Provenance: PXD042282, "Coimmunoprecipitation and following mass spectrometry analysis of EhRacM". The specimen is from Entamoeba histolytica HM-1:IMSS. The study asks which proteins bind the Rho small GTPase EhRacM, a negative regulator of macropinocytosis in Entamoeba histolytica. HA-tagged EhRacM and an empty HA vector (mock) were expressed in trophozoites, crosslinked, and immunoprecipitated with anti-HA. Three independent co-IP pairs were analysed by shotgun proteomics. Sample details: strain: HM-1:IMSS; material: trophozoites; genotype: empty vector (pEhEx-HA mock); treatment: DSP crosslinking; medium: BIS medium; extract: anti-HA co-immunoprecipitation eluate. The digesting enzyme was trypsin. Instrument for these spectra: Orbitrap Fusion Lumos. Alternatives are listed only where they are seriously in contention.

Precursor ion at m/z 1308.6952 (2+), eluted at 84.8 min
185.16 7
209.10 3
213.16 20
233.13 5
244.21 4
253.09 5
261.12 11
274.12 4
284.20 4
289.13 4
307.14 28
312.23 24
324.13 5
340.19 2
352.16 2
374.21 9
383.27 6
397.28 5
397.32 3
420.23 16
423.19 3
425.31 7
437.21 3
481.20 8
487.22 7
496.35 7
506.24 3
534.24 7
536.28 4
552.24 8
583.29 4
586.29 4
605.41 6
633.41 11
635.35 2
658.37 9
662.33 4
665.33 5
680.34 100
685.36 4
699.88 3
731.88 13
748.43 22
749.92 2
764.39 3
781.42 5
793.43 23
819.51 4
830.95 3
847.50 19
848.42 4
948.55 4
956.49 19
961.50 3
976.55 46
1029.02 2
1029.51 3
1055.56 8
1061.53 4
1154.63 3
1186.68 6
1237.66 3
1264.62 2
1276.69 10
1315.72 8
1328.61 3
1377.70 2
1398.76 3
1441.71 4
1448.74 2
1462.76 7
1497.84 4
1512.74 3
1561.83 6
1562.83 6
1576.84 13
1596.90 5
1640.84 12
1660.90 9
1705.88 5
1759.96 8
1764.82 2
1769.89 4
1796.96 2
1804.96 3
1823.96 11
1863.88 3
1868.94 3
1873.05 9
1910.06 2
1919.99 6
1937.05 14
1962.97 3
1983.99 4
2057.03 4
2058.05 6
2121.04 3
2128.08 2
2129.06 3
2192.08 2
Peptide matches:
1. LVVIAHDVEPLEM[Oxidation]VVYLPYLC[Carbamidomethyl]K (prob. 99%)
PTMs: oxidation on M13 and carbamidomethylation on C21
Chemical formula: C122H194N26O33S2
Mass error: +0.6 ppm
Matched intensity: 88%
Order taken from the database: L1-V2, P10-L11, C21-K22
Peaks accounted for: 185.16 -> a2; 209.10 -> internal AH; 213.16 -> b2; 233.13 -> internal PY-CO; 253.09 -> internal HD; 261.12 -> internal PY; 274.12 -> internal LC[Carbamidomethyl]; 284.20 -> internal VIA; 289.13 -> y2-H2O; 307.14 -> y2; 312.23 -> b3; 324.13 -> internal AHD; 340.19 -> internal EPL; 352.16 -> internal HDV; 374.21 -> internal YLP; 383.27 -> internal VVIA; 397.32 -> a4; 420.23 -> y3; 425.31 -> b4; 437.21 -> internal IAHD; 481.20 -> internal HDVE; 487.22 -> internal PLEM[Oxidation]; 496.35 -> b5; 534.24 -> internal PYLC[Carbamidomethyl]; 583.29 -> y4; 586.29 -> internal PLEM[Oxidation]V; 605.41 -> a6; 633.41 -> b6; 658.37 -> b12++; 680.34 -> y5; 685.36 -> internal PLEM[Oxidation]VV; 731.88 -> b13++; 748.43 -> b7; 781.42 -> b14++; 793.43 -> y6; 819.51 -> a8; 830.95 -> b15++; 847.50 -> b8; 948.55 -> a9; 956.49 -> y7; 976.55 -> b9; 1055.56 -> y8; 1154.63 -> y9; 1186.68 -> b11; 1237.66 -> y10-CH4SO; 1276.69 -> precursor-CH4SO++; 1315.72 -> b12; 1398.76 -> b13-CH4SO; 1462.76 -> b13; 1497.84 -> b14-CH4SO; 1561.83 -> b14; 1562.83 -> b14 13C; 1576.84 -> y13-CH4SO; 1596.90 -> b15-CH4SO; 1640.84 -> y13; 1660.90 -> b15; 1705.88 -> y14-CH4SO; 1759.96 -> b16-CH4SO; 1769.89 -> y14; 1804.96 -> y15-CH4SO; 1823.96 -> b16; 1868.94 -> y15; 1873.05 -> b17-CH4SO; 1919.99 -> y16-CH4SO; 1937.05 -> b17; 1983.99 -> y16; 2057.03 -> y17-CH4SO; 2058.05 -> y17-CH4SO 13C; 2121.04 -> y17; 2128.08 -> y18-CH4SO; 2129.06 -> y18-CH4SO 13C; 2192.08 -> y18